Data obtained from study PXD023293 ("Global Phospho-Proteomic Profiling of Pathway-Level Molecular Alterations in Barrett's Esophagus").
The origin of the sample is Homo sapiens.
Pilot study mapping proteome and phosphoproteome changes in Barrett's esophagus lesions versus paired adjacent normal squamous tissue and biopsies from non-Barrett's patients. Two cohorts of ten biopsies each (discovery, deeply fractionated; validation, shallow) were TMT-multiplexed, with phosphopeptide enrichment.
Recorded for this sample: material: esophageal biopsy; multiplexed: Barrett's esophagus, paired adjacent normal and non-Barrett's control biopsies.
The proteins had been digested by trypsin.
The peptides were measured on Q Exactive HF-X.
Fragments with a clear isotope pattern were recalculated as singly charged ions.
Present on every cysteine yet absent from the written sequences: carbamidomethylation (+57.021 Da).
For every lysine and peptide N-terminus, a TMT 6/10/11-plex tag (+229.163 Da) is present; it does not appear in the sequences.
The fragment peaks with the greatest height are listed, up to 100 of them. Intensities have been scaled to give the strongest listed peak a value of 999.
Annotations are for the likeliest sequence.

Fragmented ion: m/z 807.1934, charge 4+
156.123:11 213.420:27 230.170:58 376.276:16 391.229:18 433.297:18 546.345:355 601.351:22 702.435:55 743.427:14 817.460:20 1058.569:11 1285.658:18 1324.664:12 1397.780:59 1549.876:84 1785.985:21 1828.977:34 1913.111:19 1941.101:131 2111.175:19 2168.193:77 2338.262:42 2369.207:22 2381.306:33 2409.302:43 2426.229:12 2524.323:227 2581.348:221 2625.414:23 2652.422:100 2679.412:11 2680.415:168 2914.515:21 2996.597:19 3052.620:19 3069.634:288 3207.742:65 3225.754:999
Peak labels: tag ion at 230.17 | y1 at 376.28 | y2 at 433.30 | y3 at 546.35 | b5 at 601.35 | y5 at 702.44 | y6 at 817.46 | y9 at 1058.57 | y12 at 1285.66 | b11 at 1397.78 | y15 at 1828.98 | a14 at 1913.11 | b14 at 1941.10 | b16 at 2111.18 | b17 at 2168.19 | b19 at 2338.26 | a20 at 2381.31 | b20 at 2409.30 | b21 at 2524.32 | b22 at 2581.35 | y21 at 2625.41 | a23 at 2652.42 | b23 at 2680.42 | parent at 3225.75
Candidate peptides:
#1 GGLGSP[Oxidation]GPKGDKGEP[Oxidation]GGP[Oxidation]GADGVP[Oxidation]GK: 0.35
Measured neutral mass: 3224.744 Da